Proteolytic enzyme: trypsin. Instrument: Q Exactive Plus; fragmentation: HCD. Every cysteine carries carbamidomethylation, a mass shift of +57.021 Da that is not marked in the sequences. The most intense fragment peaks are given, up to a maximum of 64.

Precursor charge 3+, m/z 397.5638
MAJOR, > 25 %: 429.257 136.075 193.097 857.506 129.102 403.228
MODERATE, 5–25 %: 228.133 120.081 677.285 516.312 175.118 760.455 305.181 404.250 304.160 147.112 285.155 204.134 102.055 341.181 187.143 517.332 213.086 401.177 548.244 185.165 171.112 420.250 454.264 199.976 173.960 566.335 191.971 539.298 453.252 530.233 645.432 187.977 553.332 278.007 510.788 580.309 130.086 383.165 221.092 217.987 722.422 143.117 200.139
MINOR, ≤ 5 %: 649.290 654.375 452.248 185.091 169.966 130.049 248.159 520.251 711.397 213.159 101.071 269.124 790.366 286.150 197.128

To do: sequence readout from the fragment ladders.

The 3+ precursor ion, m/z 397.5638, has neutral mass 1189.670 Da.

y series, C-terminal end first, starting from the mass of water plus a proton (19.018):
y1 147.112: +128.094 = K
y2 204.134: +57.022 = G
y3 305.181: +101.047 = T
y4 404.250: +99.069 = V
y5 517.332: +113.082 = L/I
y6 645.432: +128.100 = K
y7 760.455: +115.023 = D
y8 857.506: +97.051 = P
Subtracting the last y ion from MH+: 333.17 = a stretch of undetermined residues

The steps fix (333.17 Da)PDKLVTGK, where a mass stands for residues that they leave open. L is written for L/I.

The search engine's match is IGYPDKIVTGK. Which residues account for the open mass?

IGY weighs 333.169, for the gap of 333.17.
Whole peptide: calculated 1189.671 Da, measured 1189.670.

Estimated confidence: 99%
Ions assigned:
147.112: y_1
204.134: y_2
305.181: y_3
404.250: y_4
517.332: y_5
645.432: y_6
760.455: y_7
857.506: y_8
429.257: y_8++
510.788: y_9++
539.298: y_10++
171.112: b_2
129.102: y_1-H2O
130.086: y_1-NH3
420.250: y_8-H2O++
143.117: a_2
185.091: internal-PD-CO
185.165: internal-IV-CO
193.097: internal-GY-CO
213.086: internal-PD
213.159: internal-IV
221.092: internal-GY
341.181: internal-PDK
454.264: internal-PDKI
553.332: internal-PDKIV
654.375: internal-PDKIVT
136.075: imm(Y)
Apparently also in the isolation window: ERDFELVER (3+), giving y_1 175.118, b_2 286.150, y_2 304.160, b_3 401.177, y_3 403.228, y_4 516.312, b_4 548.244, b_5 677.285, b_6 790.366